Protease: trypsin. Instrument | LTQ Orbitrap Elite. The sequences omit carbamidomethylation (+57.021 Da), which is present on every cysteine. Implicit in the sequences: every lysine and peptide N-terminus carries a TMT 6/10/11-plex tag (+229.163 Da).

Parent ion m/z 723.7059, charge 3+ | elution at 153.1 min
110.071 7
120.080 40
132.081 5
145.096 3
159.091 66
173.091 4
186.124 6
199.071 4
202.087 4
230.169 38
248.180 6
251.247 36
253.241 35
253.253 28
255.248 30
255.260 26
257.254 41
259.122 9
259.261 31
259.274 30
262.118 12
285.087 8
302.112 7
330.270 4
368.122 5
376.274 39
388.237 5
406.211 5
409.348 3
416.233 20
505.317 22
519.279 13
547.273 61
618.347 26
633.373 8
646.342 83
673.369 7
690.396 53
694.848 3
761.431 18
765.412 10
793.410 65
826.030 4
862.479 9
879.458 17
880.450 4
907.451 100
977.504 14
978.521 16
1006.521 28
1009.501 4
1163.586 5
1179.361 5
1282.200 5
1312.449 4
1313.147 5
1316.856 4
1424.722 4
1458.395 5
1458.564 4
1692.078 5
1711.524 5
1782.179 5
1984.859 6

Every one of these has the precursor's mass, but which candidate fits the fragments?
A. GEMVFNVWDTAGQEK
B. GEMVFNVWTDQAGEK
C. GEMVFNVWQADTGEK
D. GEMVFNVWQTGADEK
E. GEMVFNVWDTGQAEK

Answer: A, GEMVFNVWDTAGQEK. Matched fragment ions of the b and y series: 14 for A, 12 for B, 10 for C, 10 for D and 12 for E.

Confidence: 99%
What each peak is: y1 at 376.274 | y2 at 505.317 | y3 at 633.373 | y4 at 690.396 | y5 at 761.431 | y6 at 862.479 | y7 at 977.504 | y8 at 1163.586 | b2 at 416.233 | b3 at 547.273 | b4 at 646.342 | b5 at 793.410 | b6 at 907.451 | b7 at 1006.521 | y4-NH3 at 673.369 | a2 at 388.237 | a3 at 519.279 | a4 at 618.347 | a5 at 765.412 | a6 at 879.458 | a7 at 978.521 | internal TA-CO at 145.096 | internal TA at 173.091 | internal FN at 262.118 | internal WD at 302.112 | Imm-F at 120.080 | Imm-W at 159.091 | intact tag at 230.169